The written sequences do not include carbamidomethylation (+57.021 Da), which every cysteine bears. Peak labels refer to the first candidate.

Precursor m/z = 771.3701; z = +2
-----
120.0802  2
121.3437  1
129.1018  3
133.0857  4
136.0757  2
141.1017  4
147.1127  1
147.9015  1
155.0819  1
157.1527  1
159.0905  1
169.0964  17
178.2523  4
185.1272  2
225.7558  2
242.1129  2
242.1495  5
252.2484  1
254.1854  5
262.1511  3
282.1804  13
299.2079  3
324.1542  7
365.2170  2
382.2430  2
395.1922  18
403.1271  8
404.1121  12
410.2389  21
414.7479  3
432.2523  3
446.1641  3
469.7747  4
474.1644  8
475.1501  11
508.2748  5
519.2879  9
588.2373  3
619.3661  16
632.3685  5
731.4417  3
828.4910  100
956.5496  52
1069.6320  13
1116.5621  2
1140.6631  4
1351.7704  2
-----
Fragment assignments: none made
Top candidate: unassigned
Measured neutral mass: 1540.726 Da

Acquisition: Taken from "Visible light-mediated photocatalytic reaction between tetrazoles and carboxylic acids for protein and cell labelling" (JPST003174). The peptides result from digestion with trypsin. MS2 fragmentation method: HCD.